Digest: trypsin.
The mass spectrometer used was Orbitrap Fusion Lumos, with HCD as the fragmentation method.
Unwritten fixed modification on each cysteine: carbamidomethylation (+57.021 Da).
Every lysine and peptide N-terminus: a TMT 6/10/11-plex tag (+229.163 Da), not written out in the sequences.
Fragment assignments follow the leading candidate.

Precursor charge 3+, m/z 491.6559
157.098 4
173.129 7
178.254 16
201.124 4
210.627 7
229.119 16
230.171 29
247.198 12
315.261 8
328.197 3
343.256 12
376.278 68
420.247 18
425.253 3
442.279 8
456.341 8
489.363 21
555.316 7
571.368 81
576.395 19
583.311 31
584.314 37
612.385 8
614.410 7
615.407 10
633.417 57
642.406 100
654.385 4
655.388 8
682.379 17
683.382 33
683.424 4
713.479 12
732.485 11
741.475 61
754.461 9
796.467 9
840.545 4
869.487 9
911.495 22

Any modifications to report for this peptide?
No, nothing to report.

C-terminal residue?
K (lysine).

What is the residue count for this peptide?
10 residues.

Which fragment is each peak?
376.278 y1 +K; 489.363 y2 +L; 576.395 y3 +S; 633.417 y4 +G; 732.485 y5 +V; 343.256 b1 +I; 456.341 b2 +I; 571.368 b3 +D; 642.406 b4 +A; 741.475 b5 +V; 840.545 b6 +V; 615.407 y4-H2O; 315.261 a1; 614.410 a4; 713.479 a5; 157.098 int VG; 173.129 int SL-CO; 201.124 int SL; 229.119 int ID; 230.171 tag ion

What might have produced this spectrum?
IIDAVVGSLK
Reliability: firm, 99%

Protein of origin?
Uncharacterized protein (Dhaf_2923, B8FYM3), residues 150 to 159.

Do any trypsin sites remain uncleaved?
No missed sites.

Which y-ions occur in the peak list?
y1, y2, y3, y4 and y5.